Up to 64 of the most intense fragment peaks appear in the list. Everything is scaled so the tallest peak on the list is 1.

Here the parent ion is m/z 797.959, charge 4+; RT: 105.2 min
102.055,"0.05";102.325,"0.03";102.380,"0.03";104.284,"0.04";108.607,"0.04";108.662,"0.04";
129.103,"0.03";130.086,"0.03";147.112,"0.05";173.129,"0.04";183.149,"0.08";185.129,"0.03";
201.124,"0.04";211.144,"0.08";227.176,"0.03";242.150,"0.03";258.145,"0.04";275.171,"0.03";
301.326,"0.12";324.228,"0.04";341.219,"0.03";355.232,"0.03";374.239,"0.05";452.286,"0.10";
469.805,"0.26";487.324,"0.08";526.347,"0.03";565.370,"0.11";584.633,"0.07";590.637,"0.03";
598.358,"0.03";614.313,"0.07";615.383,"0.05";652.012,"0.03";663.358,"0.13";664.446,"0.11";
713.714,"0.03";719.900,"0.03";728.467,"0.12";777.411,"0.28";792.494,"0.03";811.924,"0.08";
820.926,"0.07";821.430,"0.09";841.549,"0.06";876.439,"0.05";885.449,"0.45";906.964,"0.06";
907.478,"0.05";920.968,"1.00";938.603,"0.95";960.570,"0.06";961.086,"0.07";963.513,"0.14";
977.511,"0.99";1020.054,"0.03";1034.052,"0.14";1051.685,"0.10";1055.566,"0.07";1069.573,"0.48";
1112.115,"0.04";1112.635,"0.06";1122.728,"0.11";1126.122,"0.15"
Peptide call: AVQRFRLQNPDLDSEALLALPLLQLVQK - firm, 99%
PTMs: none; Formula: C144H242N40O41; Share of listed intensity explained: 85%; Cleavages seen: 17 of 27; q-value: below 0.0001; Observed mass: 3187.807 Da; Order not shown by the fragments: A1-D11
Assignments: immonium E 102.055, y1-H2O 129.103, y1-NH3 130.086, y1 147.112, internal LP-CO 183.149, internal AL 185.129, internal LP 211.144, internal LL 227.176, internal LQ 242.150, y2-NH3 258.145, y2 275.171, internal LPL 324.228, internal QLV 341.219, internal LLQ 355.232, y3 374.239, internal PLLQ 452.286, y8++ 469.805, y4 487.324, y9++ 526.347, internal PLLQL 565.370, b15+++ 590.637, y5-NH3 598.358, b16+++ 614.313, y5 615.383, b17+++ 652.012, b11++ 663.358, b12++ 719.900, y6 728.467, b13++ 777.411, b14-H2O++ 811.924, b14++ 820.926, b14++ M+1 821.430, y7 841.549, b15-H2O++ 876.439, b15++ 885.449, b16++ 920.968, y8 938.603, b17++ 977.511, b18++ 1034.052, y9 1051.685, b19++ 1069.573, y10 1122.728, b20++ 1126.122

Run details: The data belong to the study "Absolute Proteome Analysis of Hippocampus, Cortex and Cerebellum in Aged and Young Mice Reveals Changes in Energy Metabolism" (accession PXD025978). Species: Mus musculus. Experimental condition: strain: C57BL/10J; extract: SDS lysate, MED FASP LysC and trypsin digest. Cleaved with trypsin. Note that the data were acquired on Q Exactive HF with HCD fragmentation.